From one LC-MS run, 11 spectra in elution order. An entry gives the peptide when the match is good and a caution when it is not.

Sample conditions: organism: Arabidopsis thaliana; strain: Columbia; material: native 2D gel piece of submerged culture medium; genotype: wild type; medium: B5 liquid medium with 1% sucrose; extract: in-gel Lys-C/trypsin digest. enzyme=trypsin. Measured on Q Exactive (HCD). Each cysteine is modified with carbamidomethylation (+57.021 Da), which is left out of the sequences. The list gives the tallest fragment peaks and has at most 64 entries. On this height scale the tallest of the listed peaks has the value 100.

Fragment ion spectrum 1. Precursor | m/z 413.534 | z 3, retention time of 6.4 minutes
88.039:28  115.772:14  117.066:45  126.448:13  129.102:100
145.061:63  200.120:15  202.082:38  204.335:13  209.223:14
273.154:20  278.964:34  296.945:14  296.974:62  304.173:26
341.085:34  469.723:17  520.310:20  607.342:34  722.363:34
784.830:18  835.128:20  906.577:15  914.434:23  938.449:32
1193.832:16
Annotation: 520.310 = y(5) | 607.342 = y(6) | 304.173 = y(6)++ | 722.363 = y(7) | 938.449 = y(9) | 469.723 = y(9)++ | 145.061 = b(2) | 202.082 = b(3) | 129.102 = y(1)-H2O | 117.066 = a(2) | 88.039 = imm. D
Candidates:
#1 SGGVTDDSGSTKK (99%)
Mods: none
Theoretical neutral mass: 1237.5786 Da

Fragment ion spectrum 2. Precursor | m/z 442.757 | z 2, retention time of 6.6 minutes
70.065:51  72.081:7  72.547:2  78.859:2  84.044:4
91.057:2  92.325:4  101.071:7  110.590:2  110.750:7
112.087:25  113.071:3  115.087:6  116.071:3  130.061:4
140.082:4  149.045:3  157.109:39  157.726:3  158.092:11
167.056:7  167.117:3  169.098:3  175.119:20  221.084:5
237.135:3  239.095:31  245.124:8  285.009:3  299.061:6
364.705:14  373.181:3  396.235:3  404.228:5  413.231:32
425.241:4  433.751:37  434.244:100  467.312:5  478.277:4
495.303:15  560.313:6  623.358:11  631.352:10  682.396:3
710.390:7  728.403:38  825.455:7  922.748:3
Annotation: 175.119 = y(1) | 560.313 = y(5) | 631.352 = y(6) | 728.403 = y(7) | 364.705 = y(7)++ | 396.235 = b(4) | 495.303 = b(5) | 623.358 = b(6) | 710.390 = b(7) | 157.109 = y(1)-H2O | 158.092 = y(1)-NH3 | 245.124 = y(2)-NH3 | 373.181 = y(3)-NH3 | 237.135 = b(2)-NH3 | 478.277 = b(5)-NH3 | 682.396 = a(7) | 433.751 = prec-H2O++ | 434.244 = prec-NH3++ | 169.098 = PA internal | 70.065 = imm. P | 72.081 = imm. V | 84.044 = imm. Q-NH3 | 101.071 = imm. Q | 112.087 = imm. R-NH3
Candidates:
#1 RPAAVQSR (99%)
Mods: none
Theoretical neutral mass: 883.4988 Da

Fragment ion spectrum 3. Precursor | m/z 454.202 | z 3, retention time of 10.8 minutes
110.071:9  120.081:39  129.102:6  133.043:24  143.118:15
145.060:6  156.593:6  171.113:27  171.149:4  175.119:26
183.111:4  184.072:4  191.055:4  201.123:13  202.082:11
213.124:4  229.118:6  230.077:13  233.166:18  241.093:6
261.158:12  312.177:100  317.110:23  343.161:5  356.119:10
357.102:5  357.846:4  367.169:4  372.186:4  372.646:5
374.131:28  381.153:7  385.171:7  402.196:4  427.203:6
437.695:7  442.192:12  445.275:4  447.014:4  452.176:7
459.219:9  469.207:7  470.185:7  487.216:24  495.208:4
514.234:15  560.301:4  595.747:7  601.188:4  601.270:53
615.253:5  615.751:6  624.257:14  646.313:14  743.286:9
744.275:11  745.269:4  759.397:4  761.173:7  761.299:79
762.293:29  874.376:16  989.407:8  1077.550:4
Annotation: 175.119 = y(1) | 312.177 = y(2) | 156.593 = y(2)++ | 427.203 = y(3) | 514.234 = y(4) | 601.270 = y(5) | 761.299 = y(6) | 381.153 = y(6)++ | 874.376 = y(7) | 437.695 = y(7)++ | 989.407 = y(8) | 495.208 = y(8)++ | 595.747 = y(10)++ | 624.257 = y(11)++ | 171.113 = b(2) | 372.186 = b(4) | 487.216 = b(5) | 743.286 = y(6)-H2O | 744.275 = y(6)-NH3 | 372.646 = y(6)-NH3++ | 615.253 = y(11)-H2O++ | 615.751 = y(11)-NH3++ | 469.207 = b(5)-H2O | 470.185 = b(5)-NH3 | 143.118 = a(2) | 459.219 = a(5) | 145.060 = GS internal | 184.072 = SN-H2O internal | 201.123 = DI-CO internal | 202.082 = SN internal | 229.118 = DI internal | 230.077 = ND internal | 317.110 = SND internal | 343.161 = NDI internal | 374.131 = GSND internal | 110.071 = imm. H | 133.043 = imm. C(cam)
Candidates:
#1 LGSNDICSSDHR (99%)
Mods: only the fixed ones
Theoretical neutral mass: 1359.5837 Da

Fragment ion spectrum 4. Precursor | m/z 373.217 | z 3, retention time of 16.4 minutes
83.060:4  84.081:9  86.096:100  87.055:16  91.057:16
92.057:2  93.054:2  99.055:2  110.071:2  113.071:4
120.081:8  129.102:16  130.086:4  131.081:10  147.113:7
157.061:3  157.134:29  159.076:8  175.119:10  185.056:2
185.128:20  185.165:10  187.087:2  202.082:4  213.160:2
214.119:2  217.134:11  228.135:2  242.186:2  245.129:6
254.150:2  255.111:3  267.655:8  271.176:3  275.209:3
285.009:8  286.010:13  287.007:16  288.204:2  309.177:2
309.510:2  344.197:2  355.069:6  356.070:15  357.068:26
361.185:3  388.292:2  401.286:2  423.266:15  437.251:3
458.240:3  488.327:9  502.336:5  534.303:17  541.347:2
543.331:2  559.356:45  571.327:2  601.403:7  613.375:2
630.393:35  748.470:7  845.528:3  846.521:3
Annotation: 147.113 = y(1) | 275.209 = y(2) | 388.292 = y(3) | 502.336 = y(4) | 601.403 = y(5) | 748.470 = y(6) | 845.528 = y(7) | 423.266 = y(7)++ | 159.076 = b(2) | 129.102 = y(1)-H2O | 130.086 = y(1)-NH3 | 255.111 = b(3)-H2O | 131.081 = a(2) | 344.197 = PFV internal | 361.185 = FVN internal | 458.240 = NPFV internal | 571.327 = PFVNL internal | 84.081 = imm. K-NH3 | 86.096 = imm. L/I | 87.055 = imm. N | 120.081 = imm. F
Candidates:
#1 ASNPFVNLKK (99%)
Mods: none
Theoretical neutral mass: 1116.6291 Da

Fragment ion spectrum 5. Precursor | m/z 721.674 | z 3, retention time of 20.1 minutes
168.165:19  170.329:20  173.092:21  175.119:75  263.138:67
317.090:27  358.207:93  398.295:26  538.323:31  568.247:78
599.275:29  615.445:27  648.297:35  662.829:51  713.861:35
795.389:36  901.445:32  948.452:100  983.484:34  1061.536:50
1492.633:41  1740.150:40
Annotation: 175.119 = y(1) | 648.297 = y(7) | 948.452 = y(10) | 1061.536 = y(11) | 713.861 = y(14)++ | 795.389 = y(15)++ | 173.092 = b(2) | 599.275 = b(11)-H2O++
Candidates:
#1 ATGDQTYLDHLTQASNSGGAR (90%)
Mods: none
Theoretical neutral mass: 2161.9988 Da

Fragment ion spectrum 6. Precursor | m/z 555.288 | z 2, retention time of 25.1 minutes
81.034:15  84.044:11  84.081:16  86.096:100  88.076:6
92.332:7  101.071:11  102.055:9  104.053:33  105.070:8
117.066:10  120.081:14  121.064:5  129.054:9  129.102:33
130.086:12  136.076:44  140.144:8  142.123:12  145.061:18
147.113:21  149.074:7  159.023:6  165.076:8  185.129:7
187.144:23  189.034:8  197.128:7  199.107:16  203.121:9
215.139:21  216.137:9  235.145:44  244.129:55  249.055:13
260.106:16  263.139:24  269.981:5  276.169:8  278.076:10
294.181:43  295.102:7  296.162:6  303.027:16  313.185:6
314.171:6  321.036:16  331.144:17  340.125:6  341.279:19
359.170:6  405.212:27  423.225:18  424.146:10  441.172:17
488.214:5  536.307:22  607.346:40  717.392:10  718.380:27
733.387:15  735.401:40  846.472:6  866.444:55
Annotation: 147.113 = y(1) | 294.181 = y(2) | 423.225 = y(3) | 536.307 = y(4) | 607.346 = y(5) | 735.401 = y(6) | 866.444 = y(7) | 145.061 = b(2) | 244.129 = b(3) | 129.102 = y(1)-H2O | 130.086 = y(1)-NH3 | 276.169 = y(2)-H2O | 405.212 = y(3)-H2O | 717.392 = y(6)-H2O | 718.380 = y(6)-NH3 | 117.066 = a(2) | 216.137 = a(3) | 185.129 = AL internal | 260.106 = MQ internal | 296.162 = ALE-H2O internal | 313.185 = QAL internal | 314.171 = ALE internal | 331.144 = MQA internal | 84.044 = imm. E-H2O | 84.081 = imm. K-NH3 | 86.096 = imm. L/I | 101.071 = imm. Q | 102.055 = imm. E | 104.053 = imm. M | 120.081 = imm. F
Candidates:
#1 SGVMQALEFK (99%)
Mods: none
Theoretical neutral mass: 1108.5587 Da

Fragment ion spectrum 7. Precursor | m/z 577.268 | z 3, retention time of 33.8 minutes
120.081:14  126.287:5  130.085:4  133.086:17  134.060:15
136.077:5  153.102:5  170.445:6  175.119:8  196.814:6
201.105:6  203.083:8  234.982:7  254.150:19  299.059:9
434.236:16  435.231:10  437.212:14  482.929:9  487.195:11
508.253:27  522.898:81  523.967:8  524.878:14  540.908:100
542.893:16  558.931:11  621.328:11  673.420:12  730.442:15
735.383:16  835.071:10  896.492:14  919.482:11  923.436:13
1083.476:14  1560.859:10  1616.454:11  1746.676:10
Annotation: 175.119 = y(1) | 437.212 = y(3) | 508.253 = y(4) | 621.328 = y(5) | 735.383 = y(6) | 923.436 = y(8) | 1083.476 = y(9) | 254.150 = b(3)-H2O | 120.081 = imm. F
Candidates:
#1 GTLFPMCGMNLAFDR (99%)
Mods: only the fixed ones
Theoretical neutral mass: 1728.7786 Da

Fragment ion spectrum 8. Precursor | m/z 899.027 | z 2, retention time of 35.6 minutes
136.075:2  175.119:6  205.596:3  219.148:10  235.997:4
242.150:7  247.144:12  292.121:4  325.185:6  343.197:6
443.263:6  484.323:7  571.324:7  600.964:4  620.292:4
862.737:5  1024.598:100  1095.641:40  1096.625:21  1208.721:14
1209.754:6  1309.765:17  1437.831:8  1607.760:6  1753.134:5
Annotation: 175.119 = y(1) | 484.323 = y(4) | 1024.598 = y(9) | 1095.641 = y(10) | 1208.721 = y(11) | 1309.765 = y(12) | 1437.831 = y(13) | 247.144 = b(2) | 571.324 = b(5)-H2O | 219.148 = a(2) | 242.150 = IQ internal | 325.185 = IQT-H2O internal | 343.197 = IQT internal
Candidates:
#1 FVIQTLAPLGCLPIVR (99%)
Mods: only the fixed ones
Theoretical neutral mass: 1796.0382 Da

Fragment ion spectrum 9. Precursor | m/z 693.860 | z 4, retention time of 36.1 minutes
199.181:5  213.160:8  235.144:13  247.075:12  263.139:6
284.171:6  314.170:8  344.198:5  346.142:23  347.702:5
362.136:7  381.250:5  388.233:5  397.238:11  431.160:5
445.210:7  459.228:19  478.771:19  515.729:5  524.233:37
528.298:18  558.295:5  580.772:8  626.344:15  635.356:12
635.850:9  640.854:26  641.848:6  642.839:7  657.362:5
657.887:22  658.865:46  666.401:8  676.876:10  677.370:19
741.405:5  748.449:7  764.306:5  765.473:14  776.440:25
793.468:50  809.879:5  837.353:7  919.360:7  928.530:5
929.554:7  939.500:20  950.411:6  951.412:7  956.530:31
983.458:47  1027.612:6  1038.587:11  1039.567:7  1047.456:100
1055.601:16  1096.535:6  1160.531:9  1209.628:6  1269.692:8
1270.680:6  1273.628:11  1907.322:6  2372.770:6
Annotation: 284.171 = y(2) | 950.411 = y(8) | 1047.456 = y(9) | 524.233 = y(9)++ | 1160.531 = y(10) | 580.772 = y(10)++ | 1273.628 = y(11) | 809.879 = y(14)++ | 347.702 = b(6)++ | 793.468 = b(7) | 397.238 = b(7)++ | 956.530 = b(8) | 478.771 = b(8)++ | 1055.601 = b(9) | 528.298 = b(9)++ | 1269.692 = b(11) | 635.356 = b(11)++ | 983.458 = y(9)-CH4SO | 1096.535 = y(10)-CH4SO | 1209.628 = y(11)-CH4SO | 677.370 = b(6)-NH3 | 776.440 = b(7)-NH3 | 388.233 = b(7)-H2O++ | 939.500 = b(8)-NH3 | 1038.587 = b(9)-NH3 | 626.344 = b(11)-H2O++ | 741.405 = b(13)-H2O++ | 765.473 = a(7) | 928.530 = a(8) | 213.160 = VL internal | 235.144 = VY-CO internal | 247.075 = DM internal | 263.139 = VY internal | 314.170 = VVD internal | 344.198 = MVL internal | 346.142 = VDM internal | 381.250 = PLAV internal | 431.160 = PGEM[Oxidation] internal | 445.210 = VVDM internal | 459.228 = DMVL internal | 951.412 = y(8) 13C
Candidates:
#1 QQRPLAVYVVDMVLLPGEM[Oxidation]FGEHK (90%)
Mods: oxidation on M19
Theoretical neutral mass: 2771.4139 Da

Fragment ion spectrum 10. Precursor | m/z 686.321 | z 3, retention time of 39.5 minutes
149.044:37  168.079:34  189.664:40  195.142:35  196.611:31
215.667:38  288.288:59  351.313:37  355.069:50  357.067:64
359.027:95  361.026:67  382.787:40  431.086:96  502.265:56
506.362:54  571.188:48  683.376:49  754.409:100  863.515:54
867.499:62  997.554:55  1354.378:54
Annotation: 683.376 = y(5) | 754.409 = y(6) | 867.499 = y(7) | 571.188 = b(5)-H2O
Candidates:
#1 QNEGCNGGLMEIAFEFIK (60%)

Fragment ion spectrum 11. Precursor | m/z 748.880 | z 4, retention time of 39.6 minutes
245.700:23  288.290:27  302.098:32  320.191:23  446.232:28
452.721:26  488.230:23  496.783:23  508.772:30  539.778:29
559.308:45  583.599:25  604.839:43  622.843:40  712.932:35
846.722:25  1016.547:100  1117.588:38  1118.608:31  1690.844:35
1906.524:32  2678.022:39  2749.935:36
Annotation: 1016.547 = y(8) | 508.772 = y(8)++ | 559.308 = y(9)++ | 1117.588 = b(12) | 302.098 = DEG internal
Candidates:
#1 GALGPFGFSVLADEGLSEQTPVYFYVTK (60%)